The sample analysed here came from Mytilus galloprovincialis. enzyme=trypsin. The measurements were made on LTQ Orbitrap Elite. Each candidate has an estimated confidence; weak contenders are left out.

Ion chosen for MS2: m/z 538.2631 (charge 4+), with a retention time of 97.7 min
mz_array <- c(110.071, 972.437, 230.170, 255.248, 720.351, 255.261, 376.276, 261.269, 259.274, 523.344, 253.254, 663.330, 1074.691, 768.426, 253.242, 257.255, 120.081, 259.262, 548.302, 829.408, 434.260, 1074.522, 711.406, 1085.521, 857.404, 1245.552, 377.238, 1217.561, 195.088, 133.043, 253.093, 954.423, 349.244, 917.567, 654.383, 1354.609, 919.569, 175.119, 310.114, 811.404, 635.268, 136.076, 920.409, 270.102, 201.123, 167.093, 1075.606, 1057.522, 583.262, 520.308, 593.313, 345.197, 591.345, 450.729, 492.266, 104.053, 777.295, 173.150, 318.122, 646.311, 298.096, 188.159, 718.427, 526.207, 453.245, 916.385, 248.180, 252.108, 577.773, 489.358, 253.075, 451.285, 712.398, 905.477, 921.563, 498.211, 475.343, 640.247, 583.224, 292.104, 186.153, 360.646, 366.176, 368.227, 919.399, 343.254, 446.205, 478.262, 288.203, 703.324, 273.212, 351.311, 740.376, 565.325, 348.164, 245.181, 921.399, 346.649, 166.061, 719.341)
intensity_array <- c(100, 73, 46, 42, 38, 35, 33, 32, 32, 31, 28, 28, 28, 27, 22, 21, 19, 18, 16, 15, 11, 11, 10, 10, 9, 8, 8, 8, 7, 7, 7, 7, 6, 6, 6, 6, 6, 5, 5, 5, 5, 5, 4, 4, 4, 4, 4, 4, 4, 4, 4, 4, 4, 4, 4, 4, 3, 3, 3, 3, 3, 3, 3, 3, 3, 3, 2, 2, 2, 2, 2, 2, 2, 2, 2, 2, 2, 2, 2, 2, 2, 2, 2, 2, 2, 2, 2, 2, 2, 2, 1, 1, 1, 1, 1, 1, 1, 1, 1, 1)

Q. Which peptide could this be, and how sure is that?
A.
- (+229.16)-FGNDGHDLC(+57.02)HGGMFK(+229.16) [secure, 99%]

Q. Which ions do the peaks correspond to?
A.
m/z 376.276: y1
m/z 523.344: y2
m/z 654.383: y3
m/z 711.406: y4
m/z 768.426: y5
m/z 905.477: y6
m/z 453.245: y6²⁺
m/z 377.238: b1
m/z 434.260: b2
m/z 548.302: b3
m/z 663.330: b4
m/z 720.351: b5
m/z 857.404: b6
m/z 972.437: b7
m/z 1085.521: b8
m/z 1245.552: b9
m/z 703.324: b5-NH3
m/z 954.423: b7-H2O
m/z 349.244: a1
m/z 520.308: a3
m/z 1057.522: a8
m/z 1217.561: a9
m/z 167.093: GH-CO internal
m/z 195.088: GH internal
m/z 252.108: HGG internal
m/z 253.093: HD internal
m/z 270.102: C(+57.02)H-CO internal
m/z 298.096: C(+57.02)H internal
m/z 310.114: DGH internal
m/z 366.176: HDL internal
m/z 526.207: HDLC(+57.02) internal
m/z 104.053: imm(M)
m/z 110.071: imm(H)
m/z 120.081: imm(F)
m/z 133.043: imm(C(cam))
m/z 230.170: tag ion

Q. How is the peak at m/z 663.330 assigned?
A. m/z 663.330 = b4; the first 4 residues (FGND), charge 1+.